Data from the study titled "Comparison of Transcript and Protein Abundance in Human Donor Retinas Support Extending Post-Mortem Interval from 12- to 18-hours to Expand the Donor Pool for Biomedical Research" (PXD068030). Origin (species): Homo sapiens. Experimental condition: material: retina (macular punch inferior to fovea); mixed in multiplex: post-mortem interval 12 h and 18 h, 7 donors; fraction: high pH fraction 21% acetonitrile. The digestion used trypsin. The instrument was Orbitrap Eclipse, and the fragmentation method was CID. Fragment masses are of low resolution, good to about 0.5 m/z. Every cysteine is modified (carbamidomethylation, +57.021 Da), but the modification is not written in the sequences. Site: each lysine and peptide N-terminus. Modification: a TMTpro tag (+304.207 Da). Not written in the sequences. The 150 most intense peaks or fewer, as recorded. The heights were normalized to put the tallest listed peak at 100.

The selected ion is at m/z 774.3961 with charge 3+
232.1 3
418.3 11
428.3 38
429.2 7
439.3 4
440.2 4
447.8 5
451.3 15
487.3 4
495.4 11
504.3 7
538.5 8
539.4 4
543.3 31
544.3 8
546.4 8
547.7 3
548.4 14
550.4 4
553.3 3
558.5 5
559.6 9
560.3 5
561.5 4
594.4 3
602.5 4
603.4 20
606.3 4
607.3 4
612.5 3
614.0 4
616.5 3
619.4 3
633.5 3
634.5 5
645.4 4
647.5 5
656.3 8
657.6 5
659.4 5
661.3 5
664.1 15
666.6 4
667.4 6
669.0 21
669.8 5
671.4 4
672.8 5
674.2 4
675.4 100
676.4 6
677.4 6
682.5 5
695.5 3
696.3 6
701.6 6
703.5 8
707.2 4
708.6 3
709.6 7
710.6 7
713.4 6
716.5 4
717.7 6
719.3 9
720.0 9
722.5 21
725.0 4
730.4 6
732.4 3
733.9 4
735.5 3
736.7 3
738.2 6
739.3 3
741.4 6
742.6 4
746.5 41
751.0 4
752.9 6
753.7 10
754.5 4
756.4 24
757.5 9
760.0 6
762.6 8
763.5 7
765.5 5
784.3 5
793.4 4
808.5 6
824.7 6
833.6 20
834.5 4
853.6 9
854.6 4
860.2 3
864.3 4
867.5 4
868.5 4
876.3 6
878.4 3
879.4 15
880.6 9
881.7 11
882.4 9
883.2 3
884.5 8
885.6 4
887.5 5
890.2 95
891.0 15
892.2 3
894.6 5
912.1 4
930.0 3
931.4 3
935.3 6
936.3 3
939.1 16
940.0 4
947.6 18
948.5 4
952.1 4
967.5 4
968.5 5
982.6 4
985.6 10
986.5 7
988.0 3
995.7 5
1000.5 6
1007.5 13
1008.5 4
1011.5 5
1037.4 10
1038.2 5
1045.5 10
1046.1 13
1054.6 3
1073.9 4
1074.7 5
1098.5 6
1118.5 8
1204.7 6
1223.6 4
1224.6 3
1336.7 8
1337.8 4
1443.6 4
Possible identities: {"ACADATLSQ[+0.9840]ITNNIDPVGR": "80%"}
Measured neutral mass: 2320.166 Da
Peak annotations: y2 = 232.1, y4 = 428.3, y4 iso1 = 429.2, y5 = 543.3, y5 iso1 = 544.3, b9-H2O(2+) = 603.4, b3 = 607.3, y6 = 656.3, b10(2+) = 669.0, b11(2+) = 719.3, b4 = 722.5, b5 = 793.4, b13(2+) = 833.6, b14(2+) = 890.2, b6 = 894.6, b15(2+) = 947.6, y9 = 985.6, y9 iso1 = 986.5, b7 = 1007.5, b7 iso1 = 1008.5, b17(2+) = 1045.5, y10 = 1098.5, b9 = 1223.6, b9 iso1 = 1224.6, b10 = 1336.7, b10 iso1 = 1337.8